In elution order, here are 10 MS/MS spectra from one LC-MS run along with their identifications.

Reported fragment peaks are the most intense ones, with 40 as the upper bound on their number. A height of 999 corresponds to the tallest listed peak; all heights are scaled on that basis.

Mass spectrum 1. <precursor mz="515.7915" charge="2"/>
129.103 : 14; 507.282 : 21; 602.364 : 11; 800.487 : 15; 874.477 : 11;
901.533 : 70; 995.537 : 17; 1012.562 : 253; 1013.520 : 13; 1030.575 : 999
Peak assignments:
y(7)+	800.487
y(8)+ +T	901.533
parent-NH3++	507.282
parent+	1030.575
Top hit: ETNKGLRGR
How sure: good
Formula: C41H75N17O14
Mass error: +0.5 ppm
Share of listed intensity explained: 78%
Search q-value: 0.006
Protein match: Protein PRRC2C (PRRC2C, Q9Y520)
Location: 273-281

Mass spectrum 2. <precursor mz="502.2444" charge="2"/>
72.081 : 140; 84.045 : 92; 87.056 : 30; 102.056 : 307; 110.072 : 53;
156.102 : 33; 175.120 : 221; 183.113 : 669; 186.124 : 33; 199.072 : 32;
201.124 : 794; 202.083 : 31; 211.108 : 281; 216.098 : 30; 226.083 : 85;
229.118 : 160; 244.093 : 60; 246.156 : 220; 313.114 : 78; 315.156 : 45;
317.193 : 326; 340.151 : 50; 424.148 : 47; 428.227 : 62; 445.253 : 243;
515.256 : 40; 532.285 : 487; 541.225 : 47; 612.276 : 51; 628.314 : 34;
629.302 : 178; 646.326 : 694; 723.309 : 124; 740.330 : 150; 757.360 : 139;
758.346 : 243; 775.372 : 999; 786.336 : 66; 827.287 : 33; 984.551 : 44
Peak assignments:
y(1)+ +R	175.120
y(2)+ +A	246.156
y(3)+ +A	317.193
y(4)+ +Q	445.253
y(5)+ +S	532.285
y(6)+ +N	646.326
y(7)+ +E	775.372
b(2)+ +EV	229.118
y(4)-NH3+	428.227
y(5)-NH3+	515.256
y(6)-H2O+	628.314
y(6)-NH3+	629.302
y(6)-NH3++	315.156
y(7)-H2O+	757.360
b(2)-H2O+	211.108
b(3)-H2O+	340.151
b(5)-H2O+	541.225
b(7)-H2O+	740.330
a(1)+	102.056
a(2)+	201.124
int NS	202.083
int SQ	216.098
int EN-H2O	226.083
int EN	244.093
imm V	72.081
imm E-H2O	84.045
imm N	87.056
Top hit: EVENSQAAR
How sure: firm
Formula: C39H66N14O17
Mass error: +1.2 ppm
Share of listed intensity explained: 80%
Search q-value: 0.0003
Protein match: Protein FAM204A (FAM204A, Q9H8W3)
Location: 201-209

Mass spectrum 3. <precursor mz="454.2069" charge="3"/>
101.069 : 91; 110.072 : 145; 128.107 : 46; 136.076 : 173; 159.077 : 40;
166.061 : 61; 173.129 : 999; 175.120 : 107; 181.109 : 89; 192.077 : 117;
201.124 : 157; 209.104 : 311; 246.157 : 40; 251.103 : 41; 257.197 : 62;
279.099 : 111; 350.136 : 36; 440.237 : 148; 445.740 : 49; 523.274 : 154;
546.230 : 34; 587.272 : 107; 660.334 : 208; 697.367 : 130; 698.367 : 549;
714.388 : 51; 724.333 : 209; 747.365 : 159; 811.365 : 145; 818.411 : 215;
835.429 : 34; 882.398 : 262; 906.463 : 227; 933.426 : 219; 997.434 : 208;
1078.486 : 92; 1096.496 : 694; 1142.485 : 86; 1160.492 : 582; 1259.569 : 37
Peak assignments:
y(1)+ +R	175.120
y(2)+ +A	246.157
y(4)+ +GH	440.237
y(5)+ +M(ox)	587.272
y(6)+ +H	724.333
y(7)+ +S	811.365
y(8)+ +A	882.398
y(9)+ +D	997.434
y(10)+ +Y	1160.492
y(11)+ +V	1259.569
b(2)+ +TV	201.124
y(5)-CH4SO+	523.274
y(6)-CH4SO+	660.334
y(7)-CH4SO+	747.365
y(9)-CH4SO+	933.426
y(10)-CH4SO+	1096.496
y(10)-H2O+	1142.485
a(2)+	173.129
int AS	159.077
int HA-CO	181.109
int HA	209.104
int YD-CO	251.103
int YD	279.099
int YDA	350.136
imm H	110.072
imm Y	136.076
Top hit: TVYDASHM(ox)GHAR
How sure: firm
Formula: C56H85N19O19S
Mass error: -0.1 ppm
Share of listed intensity explained: 76%
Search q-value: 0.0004
Protein match: Cysteine--tRNA ligase, cytoplasmic (CARS1, P49589)
Location: 58-69

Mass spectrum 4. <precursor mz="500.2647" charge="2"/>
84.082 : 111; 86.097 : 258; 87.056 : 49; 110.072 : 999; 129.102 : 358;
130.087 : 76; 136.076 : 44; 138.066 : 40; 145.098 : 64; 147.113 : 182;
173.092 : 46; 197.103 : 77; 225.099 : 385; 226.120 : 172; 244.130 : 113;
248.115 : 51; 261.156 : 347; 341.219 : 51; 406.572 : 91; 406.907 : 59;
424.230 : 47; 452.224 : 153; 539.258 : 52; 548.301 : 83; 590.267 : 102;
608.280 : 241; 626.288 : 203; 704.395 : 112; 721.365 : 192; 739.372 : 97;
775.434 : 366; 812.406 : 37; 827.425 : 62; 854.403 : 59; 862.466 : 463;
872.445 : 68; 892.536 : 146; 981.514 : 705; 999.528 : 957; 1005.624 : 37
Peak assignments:
y(1)+ +K	147.113
y(2)+ +N	261.156
y(7)+	775.434
y(8)+ +S	862.466
b(2)+ +HS	225.099
b(5)+ +SLN	539.258
b(6)+ +S	626.288
b(7)+ +L	739.372
y(1)-H2O+	129.102
y(1)-NH3+	130.087
y(2)-NH3+	244.130
b(6)-H2O+	608.280
b(7)-H2O+	721.365
a(2)+	197.103
parent+	999.528
imm K-NH3	84.082
imm L/I	86.097
imm N	87.056
imm H	110.072
Top hit: HSSLNSLNK
How sure: firm
Formula: C41H70N14O15
Mass error: +0.3 ppm
Share of listed intensity explained: 71%
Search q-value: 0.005
Protein match: Coiled-coil domain-containing protein 180 (CCDC180, Q9P1Z9)
Location: 420-428

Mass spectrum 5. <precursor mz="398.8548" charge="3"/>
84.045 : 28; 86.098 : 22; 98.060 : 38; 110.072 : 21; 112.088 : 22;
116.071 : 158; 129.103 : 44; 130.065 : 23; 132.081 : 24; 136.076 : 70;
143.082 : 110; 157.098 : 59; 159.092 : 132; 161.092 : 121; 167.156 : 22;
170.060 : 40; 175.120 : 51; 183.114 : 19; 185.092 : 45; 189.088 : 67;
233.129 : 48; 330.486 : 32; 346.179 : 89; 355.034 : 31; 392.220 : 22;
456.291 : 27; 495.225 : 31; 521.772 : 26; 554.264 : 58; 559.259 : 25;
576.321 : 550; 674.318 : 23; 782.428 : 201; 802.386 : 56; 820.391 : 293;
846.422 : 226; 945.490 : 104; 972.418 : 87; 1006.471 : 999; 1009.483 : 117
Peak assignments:
y(1)+ +R	175.120
y(5)+	576.321
y(6)++ +D	346.179
y(7)+ +E	820.391
y(8)+ +W	1006.471
y(9)++ +T	554.264
b(2)+ +ST	189.088
y(6)-NH3+	674.318
y(7)-H2O+	802.386
y(8)-NH3++	495.225
a(2)+	161.092
imm E-H2O	84.045
imm R-NH3	112.088
imm W	159.092
Top hit: STWEDSRTGR
How sure: firm
Formula: C48H75N17O19
Mass error: +0.0 ppm
Share of listed intensity explained: 61%
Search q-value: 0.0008
Protein match: Zinc finger protein 106 (ZNF106, Q9H2Y7)
Location: 1399-1408

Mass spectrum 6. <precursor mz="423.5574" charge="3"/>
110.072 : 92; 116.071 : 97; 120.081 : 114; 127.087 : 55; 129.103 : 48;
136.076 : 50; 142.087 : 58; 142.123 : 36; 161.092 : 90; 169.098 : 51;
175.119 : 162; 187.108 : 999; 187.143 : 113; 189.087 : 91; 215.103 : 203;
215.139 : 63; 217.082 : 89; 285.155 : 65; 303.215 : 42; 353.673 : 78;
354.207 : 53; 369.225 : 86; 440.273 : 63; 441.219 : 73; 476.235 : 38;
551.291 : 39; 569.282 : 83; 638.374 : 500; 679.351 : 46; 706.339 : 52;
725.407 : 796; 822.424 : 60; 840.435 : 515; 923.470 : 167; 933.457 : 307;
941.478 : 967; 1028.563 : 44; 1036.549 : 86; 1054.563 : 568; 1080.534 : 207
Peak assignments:
y(1)+ +R	175.119
y(2)+ +K	303.215
y(3)+ +H	440.273
y(5)+ +PT	638.374
y(6)+ +S	725.407
y(7)+ +D	840.435
y(8)+ +T	941.478
y(9)+ +I	1054.563
b(2)+ +DV	215.103
y(7)-H2O+	822.424
y(8)-H2O+	923.470
y(9)-H2O+	1036.549
a(2)+	187.108
int IT-CO	187.143
int IT	215.139
int TD	217.082
imm H	110.072
Top hit: DVITDSPTHKR
How sure: firm
Formula: C53H89N17O19
Mass error: -1.3 ppm
Share of listed intensity explained: 75%
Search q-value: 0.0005
Protein match: HUWE1-associated protein modifying stress responses 1 (HAPSTR1, Q14CZ0)
Location: 261-271
Probably mixed in: STFGGLHQHER (3+, m/z 423.54): b(2)+ 189.087, y(3)+ 441.219, y(4)+ 569.282, y(5)+ 706.339, y(9)+ 1080.534

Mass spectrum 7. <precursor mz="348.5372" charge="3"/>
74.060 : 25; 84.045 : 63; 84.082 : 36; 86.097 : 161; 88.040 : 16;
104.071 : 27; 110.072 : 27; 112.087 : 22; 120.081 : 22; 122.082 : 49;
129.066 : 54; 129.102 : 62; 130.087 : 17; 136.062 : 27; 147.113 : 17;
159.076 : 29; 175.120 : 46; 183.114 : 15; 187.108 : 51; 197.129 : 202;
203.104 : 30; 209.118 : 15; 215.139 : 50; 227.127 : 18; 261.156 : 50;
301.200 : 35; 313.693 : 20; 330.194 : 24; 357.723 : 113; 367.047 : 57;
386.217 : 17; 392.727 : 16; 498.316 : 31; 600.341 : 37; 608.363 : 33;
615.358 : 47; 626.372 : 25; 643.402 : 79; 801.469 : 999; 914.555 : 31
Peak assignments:
y(1)+ +R	175.120
y(5)+	643.402
y(6)++ +A	357.723
y(7)+ +S	801.469
y(8)+ +I	914.555
y(4)-NH3+	498.316
y(5)-NH3+	626.372
y(5)-NH3++	313.693
y(7)-NH3++	392.727
a(2)+	215.139
int SA	159.076
imm E-H2O	84.045
imm L/I	86.097
imm R-NH3	112.087
Top hit: EISAQIRAR
How sure: firm
Formula: C43H78N16O14
Mass error: +1.4 ppm
Share of listed intensity explained: 63%
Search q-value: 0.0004
Protein match: C-1-tetrahydrofolate synthase, cytoplasmic (MTHFD1, P11586)
Location: 11-19

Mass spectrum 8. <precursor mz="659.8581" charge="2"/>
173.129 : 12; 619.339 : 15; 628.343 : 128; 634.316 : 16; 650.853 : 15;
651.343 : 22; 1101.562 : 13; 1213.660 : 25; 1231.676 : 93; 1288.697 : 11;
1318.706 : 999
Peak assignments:
y(6)+	634.316
y(12)+	1231.676
b(12)+	1213.660
y(11)-NH3+	1101.562
a(2)+	173.129
parent-H2O++	650.853
parent-NH3++	651.343
parent+	1318.706
Top hit: SLGSALRPSTSRS
How sure: good
Formula: C53H95N19O20
Mass error: +1.2 ppm
Share of listed intensity explained: 89%
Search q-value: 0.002
Protein match: Vimentin (VIM, P08670)
Location: 39-51

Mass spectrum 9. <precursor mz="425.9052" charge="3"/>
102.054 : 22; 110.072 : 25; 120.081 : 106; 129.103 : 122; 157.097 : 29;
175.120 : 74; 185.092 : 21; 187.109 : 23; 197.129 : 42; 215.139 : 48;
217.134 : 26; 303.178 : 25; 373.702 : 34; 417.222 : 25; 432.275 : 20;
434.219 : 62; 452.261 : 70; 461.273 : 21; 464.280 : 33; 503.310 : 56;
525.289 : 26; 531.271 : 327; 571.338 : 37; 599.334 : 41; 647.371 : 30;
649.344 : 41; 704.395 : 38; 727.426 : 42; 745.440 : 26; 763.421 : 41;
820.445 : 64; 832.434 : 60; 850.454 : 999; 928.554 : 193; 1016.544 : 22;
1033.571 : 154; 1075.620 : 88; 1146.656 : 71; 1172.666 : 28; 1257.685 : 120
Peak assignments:
y(1)+ +R	175.120
y(2)+ +Q	303.178
y(3)+ +M	434.219
y(4)+ +P	531.271
y(8)+	1033.571
y(9)+ +L	1146.656
b(6)+	745.440
y(8)-NH3+	1016.544
b(4)-H2O+	452.261
b(5)-H2O+	599.334
b(6)-H2O+	727.426
a(1)+	102.054
a(2)+	215.139
int RFK	432.275
int ARFK	503.310
imm F	120.081
Top hit: ELARFKPMQR
How sure: firm
Formula: C56H94N18O14S
Mass error: +1.6 ppm
Share of listed intensity explained: 35%
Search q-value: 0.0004
Protein match: Guanine nucleotide exchange factor DBS (MCF2L, O15068)
Location: 851-860

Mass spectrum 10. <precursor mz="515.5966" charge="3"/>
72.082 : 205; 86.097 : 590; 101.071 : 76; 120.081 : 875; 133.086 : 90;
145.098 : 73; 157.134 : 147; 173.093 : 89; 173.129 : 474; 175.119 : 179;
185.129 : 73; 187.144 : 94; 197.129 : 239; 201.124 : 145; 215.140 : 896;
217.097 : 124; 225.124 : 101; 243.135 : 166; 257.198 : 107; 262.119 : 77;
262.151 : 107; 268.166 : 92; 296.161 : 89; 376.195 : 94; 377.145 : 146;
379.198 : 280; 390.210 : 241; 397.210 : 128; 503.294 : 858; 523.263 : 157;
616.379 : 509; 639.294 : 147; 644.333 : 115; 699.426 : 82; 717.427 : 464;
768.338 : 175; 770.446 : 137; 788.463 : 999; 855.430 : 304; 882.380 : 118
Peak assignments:
y(5)+	644.333
y(7)+ +PN	855.430
b(2)+ +TV	201.124
a(2)+	173.129
int FDN	377.145
imm V	72.082
imm L/I	86.097
imm F	120.081
Top hit: TVFDNLPNPEDRK
How sure: good
Formula: C67H105N19O23
Mass error: +3.2 ppm
Share of listed intensity explained: 28%
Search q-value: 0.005
Protein match: Serotransferrin (TF, Q29443)
Location: 232-244

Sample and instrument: The specimen is from Homo sapiens. Recorded for this sample: extract: MHC class I immunoprecipitated peptides. No protease digestion was performed before the peptides were measured. For these measurements the instrument was orbitrap.